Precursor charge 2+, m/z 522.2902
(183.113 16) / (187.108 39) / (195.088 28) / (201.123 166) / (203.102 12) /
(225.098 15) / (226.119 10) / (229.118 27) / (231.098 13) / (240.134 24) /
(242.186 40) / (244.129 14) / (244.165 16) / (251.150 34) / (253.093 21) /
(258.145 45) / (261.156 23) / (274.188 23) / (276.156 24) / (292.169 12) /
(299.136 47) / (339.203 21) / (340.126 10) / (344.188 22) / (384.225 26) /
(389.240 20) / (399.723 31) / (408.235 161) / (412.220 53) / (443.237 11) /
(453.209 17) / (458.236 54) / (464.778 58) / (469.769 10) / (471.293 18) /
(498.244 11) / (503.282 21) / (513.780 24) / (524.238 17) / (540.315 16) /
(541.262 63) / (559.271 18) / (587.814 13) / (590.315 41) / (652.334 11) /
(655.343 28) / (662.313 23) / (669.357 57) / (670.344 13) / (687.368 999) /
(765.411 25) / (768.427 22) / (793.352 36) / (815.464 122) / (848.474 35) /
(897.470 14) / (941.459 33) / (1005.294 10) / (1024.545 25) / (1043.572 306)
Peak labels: 201.123 a2, 229.118 b2, 242.186 internal LK, 258.145 y2-H2O, 276.156 y2, 299.136 internal PSN, 339.203 b3-H2O, 344.188 y6²⁺, 389.240 y3, 399.723 y7-NH3²⁺, 408.235 y7²⁺, 412.220 internal PSNL, 464.778 y8²⁺, 503.282 y4, 513.780 parent-NH3²⁺, 541.262 internal PSNLE, 590.315 y5, 655.343 b6, 669.357 y6-H2O, 670.344 y6-NH3, 687.368 y6, 768.427 b7, 815.464 y7, 897.470 b8, 1043.572 parent
Top candidate: DLKPSNLEK (0.99)
Modified residues: none | Elemental formula: C45H78N12O16 | Calculated mass: 1042.5659 Da | Precursor mass error: -0.0 ppm | Bonds covered: 8 of 8 | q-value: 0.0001 | Source protein: Nucleoporin NUP188 (NUP188, P52593) | Protein positions: 867-875 | Taxon: Saccharomyces cerevisiae | Order not fixed by the main ion series: none

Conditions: The sample is from Saccharomyces cerevisiae. Proteolysis: trypsin. Measured on Orbitrap Fusion Lumos. The peak lists were processed by MaxQuant, which moves fragments of known charge to their 1+ m/z.